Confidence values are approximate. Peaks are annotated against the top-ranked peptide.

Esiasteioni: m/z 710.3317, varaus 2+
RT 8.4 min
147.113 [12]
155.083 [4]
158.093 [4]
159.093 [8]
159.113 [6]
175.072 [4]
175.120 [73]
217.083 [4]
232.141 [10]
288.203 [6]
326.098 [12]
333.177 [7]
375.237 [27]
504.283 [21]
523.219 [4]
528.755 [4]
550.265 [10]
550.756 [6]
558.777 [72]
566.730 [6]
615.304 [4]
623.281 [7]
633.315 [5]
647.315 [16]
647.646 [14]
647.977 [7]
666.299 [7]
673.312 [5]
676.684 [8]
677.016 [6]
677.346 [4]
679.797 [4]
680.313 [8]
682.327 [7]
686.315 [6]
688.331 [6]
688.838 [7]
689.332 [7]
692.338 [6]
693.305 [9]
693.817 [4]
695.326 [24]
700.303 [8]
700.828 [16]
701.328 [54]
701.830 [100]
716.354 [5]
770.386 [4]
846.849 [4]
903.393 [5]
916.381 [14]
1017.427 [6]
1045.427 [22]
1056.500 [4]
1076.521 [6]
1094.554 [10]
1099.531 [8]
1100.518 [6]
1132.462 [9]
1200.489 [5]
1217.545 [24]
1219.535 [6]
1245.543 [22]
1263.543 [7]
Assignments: 158.09 y1-NH3 | 175.07 b2 | 175.12 y1 | 288.20 y2 | 326.10 b3 | 375.24 y3 | 504.28 y4 | 523.22 b9++ | 566.73 b10++ | 615.30 y5-H2O | 623.28 b11++ | 633.32 y5 | 701.33 parent-H2O++ | 701.83 parent-NH3++ | 770.39 y6 | 916.38 b8 | 1017.43 a9 | 1045.43 b9 | 1094.55 y9 | 1132.46 b10 | 1217.55 a11 | 1245.54 b11
Interpretation: SSEPVQHEESIR + a sodium ion in place of a proton (+21.982 Da) (site open)
Confidence in the match: 0.90
Organism: Homo sapiens

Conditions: This sample is of Homo sapiens origin. Sample details: strain: MDA-MB-231; material: cells; genotype: stable expression of Flag-UFL1; treatment: MG132; anti-Flag pull-down of Flag-UFL1; time: 6 h MG132; extract: anti-Flag immunoprecipitate, in-gel tryptic digest. Digestion enzyme: trypsin. Precursors were fragmented using HCD; instrument: Q Exactive.